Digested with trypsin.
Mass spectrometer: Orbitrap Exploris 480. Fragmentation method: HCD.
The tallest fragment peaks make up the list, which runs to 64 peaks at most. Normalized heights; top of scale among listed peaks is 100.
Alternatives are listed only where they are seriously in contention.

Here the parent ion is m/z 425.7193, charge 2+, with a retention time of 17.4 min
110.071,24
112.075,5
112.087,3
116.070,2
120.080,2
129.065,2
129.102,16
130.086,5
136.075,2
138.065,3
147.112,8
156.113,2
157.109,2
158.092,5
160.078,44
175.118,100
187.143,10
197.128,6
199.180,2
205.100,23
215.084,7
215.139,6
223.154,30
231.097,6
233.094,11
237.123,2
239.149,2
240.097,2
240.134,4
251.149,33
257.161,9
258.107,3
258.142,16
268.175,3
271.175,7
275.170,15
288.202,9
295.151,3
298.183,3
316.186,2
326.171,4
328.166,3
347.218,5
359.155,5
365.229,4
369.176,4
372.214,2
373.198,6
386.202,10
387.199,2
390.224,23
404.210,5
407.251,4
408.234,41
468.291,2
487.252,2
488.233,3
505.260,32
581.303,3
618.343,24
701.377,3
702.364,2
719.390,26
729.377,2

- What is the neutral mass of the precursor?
  849.424 Da, obtained as 2 × (m/z − 1.00728).

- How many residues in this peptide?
  Residue count: 7.

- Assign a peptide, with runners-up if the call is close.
  MTITEQK
ID confidence: 0.99
Close rivals: none close

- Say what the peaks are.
  y1-H2O at 129.102, y1-NH3 at 130.086, y1 at 147.112, a2 at 205.100, b2-H2O at 215.084, b2 at 233.094, y2-H2O at 257.161, y2-NH3 at 258.142, y2 at 275.170, internal TIT at 316.186, b3-H2O at 328.166, internal TEQ at 359.155, y3-H2O at 386.202, y3 at 404.210, y4-H2O at 487.252, y4-NH3 at 488.233, y4 at 505.260, y5 at 618.343, y6-H2O at 701.377, y6-NH3 at 702.364, y6 at 719.390

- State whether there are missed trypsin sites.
  It has none.

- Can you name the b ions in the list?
  b2.

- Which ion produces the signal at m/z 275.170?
  The annotation at m/z 275.170 is y2, which stands for the last 2 residues (QK), charge 1+.